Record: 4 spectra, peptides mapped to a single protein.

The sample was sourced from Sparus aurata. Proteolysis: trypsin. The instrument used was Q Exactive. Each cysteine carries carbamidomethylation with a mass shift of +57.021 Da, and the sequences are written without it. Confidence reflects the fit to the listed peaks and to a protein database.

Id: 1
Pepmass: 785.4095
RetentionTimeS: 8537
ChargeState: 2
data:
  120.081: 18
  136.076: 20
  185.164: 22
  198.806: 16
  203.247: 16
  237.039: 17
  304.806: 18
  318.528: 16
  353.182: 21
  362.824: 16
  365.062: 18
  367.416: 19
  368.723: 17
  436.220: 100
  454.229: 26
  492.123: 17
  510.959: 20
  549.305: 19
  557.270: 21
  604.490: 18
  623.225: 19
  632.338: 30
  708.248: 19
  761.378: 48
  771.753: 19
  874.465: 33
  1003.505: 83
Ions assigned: {"632.34": "y5", "761.38": "y6", "874.47": "y7", "1003.51": "y8", "353.18": "b3", "454.23": "b4", "436.22": "b4-H2O", "549.31": "b5-H2O"}
Hits:
* [Gln->pyro-Glu]-QIQTLEIELESQR: 99%

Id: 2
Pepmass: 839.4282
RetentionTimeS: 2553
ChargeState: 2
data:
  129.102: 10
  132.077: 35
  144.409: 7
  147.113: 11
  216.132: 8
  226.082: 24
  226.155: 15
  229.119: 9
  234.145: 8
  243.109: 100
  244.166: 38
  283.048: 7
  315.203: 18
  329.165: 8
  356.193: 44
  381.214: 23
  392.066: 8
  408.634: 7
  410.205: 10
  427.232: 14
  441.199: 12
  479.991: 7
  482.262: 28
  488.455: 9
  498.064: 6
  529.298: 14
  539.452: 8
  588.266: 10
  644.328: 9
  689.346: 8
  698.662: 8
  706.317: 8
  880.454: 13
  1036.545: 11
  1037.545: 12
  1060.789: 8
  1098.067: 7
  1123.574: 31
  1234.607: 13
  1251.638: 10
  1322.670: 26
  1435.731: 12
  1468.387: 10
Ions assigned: {"147.11": "y1", "244.17": "y2", "315.20": "y3", "529.30": "y5", "644.33": "y6", "880.45": "y8", "1036.55": "y10", "1123.57": "y11", "1251.64": "y12", "1322.67": "y13", "243.11": "b2", "356.19": "b3", "427.23": "b4", "129.10": "y1-H2O", "226.16": "y2-H2O", "1234.61": "y12-NH3", "226.08": "b2-NH3", "410.21": "b4-NH3", "1037.55": "y10 M+1"}
Hits:
* NQIAQSGVHVDVDAPK: 99%

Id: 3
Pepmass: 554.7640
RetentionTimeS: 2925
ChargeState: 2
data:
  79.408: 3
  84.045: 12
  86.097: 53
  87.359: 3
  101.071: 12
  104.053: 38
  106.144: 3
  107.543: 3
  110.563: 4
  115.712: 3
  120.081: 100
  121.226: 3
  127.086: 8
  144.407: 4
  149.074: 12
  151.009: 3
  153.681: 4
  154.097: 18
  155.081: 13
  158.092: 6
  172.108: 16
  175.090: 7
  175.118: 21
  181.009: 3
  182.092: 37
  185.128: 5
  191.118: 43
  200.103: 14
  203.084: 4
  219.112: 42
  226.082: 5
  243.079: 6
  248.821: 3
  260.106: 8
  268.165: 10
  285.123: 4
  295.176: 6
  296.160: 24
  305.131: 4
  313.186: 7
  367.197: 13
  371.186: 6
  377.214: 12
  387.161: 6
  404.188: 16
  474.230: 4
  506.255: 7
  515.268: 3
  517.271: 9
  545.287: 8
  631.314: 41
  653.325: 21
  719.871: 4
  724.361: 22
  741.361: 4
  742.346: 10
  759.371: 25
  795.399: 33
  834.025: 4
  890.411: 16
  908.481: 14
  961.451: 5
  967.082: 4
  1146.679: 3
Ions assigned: {"175.12": "y1", "404.19": "y3", "517.27": "y4", "631.31": "y5", "759.37": "y6", "890.41": "y7", "961.45": "y8", "219.11": "b2", "158.09": "y1-NH3", "387.16": "y3-NH3", "741.36": "y6-H2O", "742.35": "y6-NH3", "371.19": "y6-H2O++", "191.12": "a2", "175.09": "internal AM-CO", "203.08": "internal AM", "260.11": "internal MQ", "84.05": "immonium Q-NH3", "86.10": "immonium L/I", "101.07": "immonium Q", "104.05": "immonium M", "120.08": "immonium F"}
Hits:
* FAMQNLNDR: 99%
Probable second peptide in the scan: QAIAAFETTR, charge 2, m/z 554.29; its peaks: b2 200.10, b3 313.19, y3 377.21, y4 506.26, y5 653.33, y6 724.36, y7 795.40, y8 908.48

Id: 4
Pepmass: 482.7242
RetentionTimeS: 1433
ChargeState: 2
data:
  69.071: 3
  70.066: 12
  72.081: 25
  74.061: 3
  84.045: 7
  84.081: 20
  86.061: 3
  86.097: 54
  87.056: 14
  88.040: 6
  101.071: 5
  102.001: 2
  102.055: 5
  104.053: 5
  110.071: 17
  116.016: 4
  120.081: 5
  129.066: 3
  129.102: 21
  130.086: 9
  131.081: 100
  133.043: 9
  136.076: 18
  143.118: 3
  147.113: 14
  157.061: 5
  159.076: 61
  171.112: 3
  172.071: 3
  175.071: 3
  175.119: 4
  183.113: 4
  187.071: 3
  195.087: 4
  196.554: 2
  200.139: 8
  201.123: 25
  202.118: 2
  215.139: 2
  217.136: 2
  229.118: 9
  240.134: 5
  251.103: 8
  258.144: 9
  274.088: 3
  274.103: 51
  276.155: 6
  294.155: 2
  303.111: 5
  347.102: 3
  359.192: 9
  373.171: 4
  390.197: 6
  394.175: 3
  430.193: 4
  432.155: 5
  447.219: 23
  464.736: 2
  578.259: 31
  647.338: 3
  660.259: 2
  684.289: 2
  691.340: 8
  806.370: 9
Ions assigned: {"147.11": "y1", "276.16": "y2", "390.20": "y3", "447.22": "y4", "578.26": "y5", "691.34": "y6", "806.37": "y7", "159.08": "b2", "274.10": "b3", "129.10": "y1-H2O", "130.09": "y1-NH3", "258.14": "y2-H2O", "373.17": "y3-NH3", "430.19": "y4-NH3", "131.08": "a2", "172.07": "internal GN", "187.07": "internal AD", "201.12": "internal DI-CO", "229.12": "internal DI", "303.11": "internal MGN", "432.16": "internal MGNE", "84.05": "immonium E-H2O", "84.08": "immonium K-NH3", "86.10": "immonium L/I", "87.06": "immonium N", "88.04": "immonium D", "102.06": "immonium E", "104.05": "immonium M"}
Hits:
* SADIMGNEK: 99%

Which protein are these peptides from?
Keratin 18a, tandem duplicate 1 (LOC115585319, A0A671U6B7).

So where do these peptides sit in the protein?
SADIMGNEK (74-82), FAMQNLNDR (83-91), NQIAQSGVHVDVDAPK (227-242), QIQTLEIELESQR (303-315).

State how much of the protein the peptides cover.
The protein has 427 residues and they cover 47 of them (11%).